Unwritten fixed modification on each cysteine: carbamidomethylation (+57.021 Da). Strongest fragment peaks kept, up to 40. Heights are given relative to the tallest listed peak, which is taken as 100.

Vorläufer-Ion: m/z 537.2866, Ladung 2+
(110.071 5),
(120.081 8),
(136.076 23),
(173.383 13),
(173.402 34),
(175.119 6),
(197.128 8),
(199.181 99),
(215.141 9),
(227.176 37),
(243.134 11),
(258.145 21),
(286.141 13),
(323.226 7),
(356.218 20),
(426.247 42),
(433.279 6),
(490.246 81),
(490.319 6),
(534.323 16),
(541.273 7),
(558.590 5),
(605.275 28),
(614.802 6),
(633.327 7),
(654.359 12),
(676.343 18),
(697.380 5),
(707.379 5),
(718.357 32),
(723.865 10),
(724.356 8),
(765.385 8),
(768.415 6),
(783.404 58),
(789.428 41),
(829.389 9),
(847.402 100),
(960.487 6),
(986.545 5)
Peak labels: 175.12 = y(1), 490.25 = y(4), 605.28 = y(5), 718.36 = y(6), 847.40 = y(7), 960.49 = y(8), 227.18 = b(2), 356.22 = b(3), 426.25 = y(4)-CH4SO, 541.27 = y(5)-CH4SO, 654.36 = y(6)-CH4SO, 783.40 = y(7)-CH4SO, 829.39 = y(7)-H2O, 199.18 = a(2), 215.14 = internal IE-CO, 243.13 = internal IE
Proposed sequence: LIEIDPAM[Oxidation]R 99%
Mods: oxidation on M8 | Chemical formula: C46H80N12O15S | Precursor error: -0.0 ppm | Share of listed intensity explained: 66% | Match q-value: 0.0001 | Neutral mass: 1072.559 Da

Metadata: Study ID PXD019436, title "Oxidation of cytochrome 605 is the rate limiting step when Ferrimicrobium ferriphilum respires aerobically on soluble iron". The specimen is from Ferrimicrobium acidiphilum DSM 19497. Experimental condition: run type: fraction series; strain: DSM 19497; material: cells; fraction: basic reverse phase fraction 09. Digest: trypsin. The measurements used Orbitrap Fusion as the mass spectrometer and HCD for fragmentation.